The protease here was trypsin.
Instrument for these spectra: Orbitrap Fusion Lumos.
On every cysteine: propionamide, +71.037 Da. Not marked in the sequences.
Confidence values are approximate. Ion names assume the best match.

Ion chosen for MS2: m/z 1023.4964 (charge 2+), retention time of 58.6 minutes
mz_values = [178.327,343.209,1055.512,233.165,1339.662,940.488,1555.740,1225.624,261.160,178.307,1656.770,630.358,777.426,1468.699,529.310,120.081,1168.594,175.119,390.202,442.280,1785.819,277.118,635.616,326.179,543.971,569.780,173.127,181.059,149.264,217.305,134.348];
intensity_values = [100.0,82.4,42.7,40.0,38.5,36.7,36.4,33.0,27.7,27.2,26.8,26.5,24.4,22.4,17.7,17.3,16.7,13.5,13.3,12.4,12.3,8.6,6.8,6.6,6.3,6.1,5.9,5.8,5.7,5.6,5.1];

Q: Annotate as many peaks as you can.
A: 175.119 (y1 +R) | 343.209 (y3 +PA) | 442.280 (y4 +V) | 529.310 (y5 +S) | 630.358 (y6 +T) | 777.426 (y7 +F) | 940.488 (y8 +Y) | 1055.512 (y9 +D) | 1168.594 (y10 +L) | 1225.624 (y11 +G) | 1339.662 (y12 +N) | 1468.699 (y13 +E) | 1555.740 (y14 +S) | 1656.770 (y15 +T) | 1785.819 (y16 +E) | 261.160 (b2 +LF) | 390.202 (b3 +E) | 326.179 (y3-NH3) | 233.165 (a2) | 277.118 (FE internal) | 120.081 (imm F)

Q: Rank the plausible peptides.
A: LFETSENGLDYFTSVPAR [very strong, 99%]